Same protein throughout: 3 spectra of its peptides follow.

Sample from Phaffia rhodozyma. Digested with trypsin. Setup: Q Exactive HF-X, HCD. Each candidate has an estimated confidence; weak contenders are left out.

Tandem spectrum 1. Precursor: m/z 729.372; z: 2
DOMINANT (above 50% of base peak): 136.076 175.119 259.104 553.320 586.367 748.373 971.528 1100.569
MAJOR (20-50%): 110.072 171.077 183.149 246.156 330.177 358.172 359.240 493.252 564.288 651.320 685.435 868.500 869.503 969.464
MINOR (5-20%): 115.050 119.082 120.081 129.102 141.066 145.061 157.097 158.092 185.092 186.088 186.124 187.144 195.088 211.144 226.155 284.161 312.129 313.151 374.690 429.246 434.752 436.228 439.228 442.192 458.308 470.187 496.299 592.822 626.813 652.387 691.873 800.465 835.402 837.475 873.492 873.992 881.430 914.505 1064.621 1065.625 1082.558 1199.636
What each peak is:
- 145.061: b2+
- 158.092: y1-NH3+
- 175.119: y1+
- 246.156: y2+
- 259.104: b3+
- 330.177: a4+
- 358.172: b4+
- 359.240: y3+
- 458.308: y4+
- 470.187: b5-NH3+
- 586.367: y6+
- 685.435: y7+
- 800.465: y8+
- 914.505: y9+
- 971.528: y10+
- 1082.558: y11-H2O+
- 1100.569: y11+
- 1199.636: y12+
Interpretation: SGNVEGNDVGAVLAR - high, 99%

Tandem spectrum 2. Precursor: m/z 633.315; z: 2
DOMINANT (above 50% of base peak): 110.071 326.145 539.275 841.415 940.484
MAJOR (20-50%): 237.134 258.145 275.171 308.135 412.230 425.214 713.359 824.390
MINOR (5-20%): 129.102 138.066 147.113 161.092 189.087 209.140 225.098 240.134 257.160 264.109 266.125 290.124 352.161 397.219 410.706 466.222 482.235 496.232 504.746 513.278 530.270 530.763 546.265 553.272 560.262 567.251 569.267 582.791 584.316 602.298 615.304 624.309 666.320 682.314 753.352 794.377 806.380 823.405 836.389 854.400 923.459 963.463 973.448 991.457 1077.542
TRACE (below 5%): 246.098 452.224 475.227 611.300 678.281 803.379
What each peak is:
- 110.071: immonium H
- 129.102: y1-H2O+
- 147.113: y1+
- 161.092: a2+
- 189.087: b2+
- 209.140: internal-HV-CO
- 225.098: internal-SH
- 237.134: internal-HV
- 257.160: y2-H2O+
- 258.145: y2-NH3+
- 266.125: internal-HQ
- 275.171: y2+
- 308.135: b3-H2O+
- 326.145: b3+
- 397.219: a4+
- 412.230: y3+
- 425.214: b4+
- 452.224: internal-SHVQ
- 496.232: b9++
- 513.278: y4+
- 530.270: y9-H2O++
- 530.763: y9-NH3++
- 539.275: y9++
- 553.272: b5+
- 560.262: b10++
- 582.791: y10++
- 584.316: y5+
- 624.309: prec-H2O++
- 682.314: b6+
- 713.359: y6+
- 753.352: b7+
- 823.405: y7-H2O+
- 824.390: y7-NH3+
- 836.389: b8-H2O+
- 841.415: y7+
- 854.400: b8+
- 923.459: y8-NH3+
- 940.484: y8+
- 963.463: a9+
- 973.448: b9-H2O+
- 991.457: b9+
- 1077.542: y9+
Interpretation: TSHVQEATHQK - high, 99%

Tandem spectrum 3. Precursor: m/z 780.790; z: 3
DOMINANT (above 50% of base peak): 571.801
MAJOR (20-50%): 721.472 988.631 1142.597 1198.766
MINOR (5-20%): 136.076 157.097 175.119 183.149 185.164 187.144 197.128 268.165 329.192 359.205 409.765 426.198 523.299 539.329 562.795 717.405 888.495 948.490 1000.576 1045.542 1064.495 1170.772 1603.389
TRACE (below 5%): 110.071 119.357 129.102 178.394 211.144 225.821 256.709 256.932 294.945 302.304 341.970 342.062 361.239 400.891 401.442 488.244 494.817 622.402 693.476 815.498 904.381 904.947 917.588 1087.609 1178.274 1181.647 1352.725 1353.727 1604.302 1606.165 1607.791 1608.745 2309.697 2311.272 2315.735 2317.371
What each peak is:
- 175.119: y1+
- 183.149: internal-PL-CO
- 197.128: internal-VP
- 211.144: internal-PL
- 268.165: internal-PVA
- 329.192: y3+
- 359.205: y7++
- 361.239: b7++
- 409.765: b8++
- 426.198: internal-PPSGS
- 494.817: b10++
- 523.299: y5+
- 562.795: y12-H2O++
- 571.801: y12++
- 622.402: b6+
- 693.476: a7+
- 717.405: y7+
- 721.472: b7+
- 917.588: b9+
- 948.490: y10+
- 988.631: b10+
- 1045.542: y11+
- 1142.597: y12+
- 1170.772: a12+
- 1198.766: b12+
- 1352.725: y14+
- 1353.727: y14+ iso1
Interpretation: RVVPVAVPVAPLPPSGSPPPPPGR - high, 99%

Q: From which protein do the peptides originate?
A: MICOS complex subunit MIC60 (A0A0F7SIR0).

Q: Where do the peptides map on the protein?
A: RVVPVAVPVAPLPPSGSPPPPPGR (52-75), TSHVQEATHQK (310-320), SGNVEGNDVGAVLAR (863-877).

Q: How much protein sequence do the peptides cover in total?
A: covered=50; length=938 residues; coverage=5%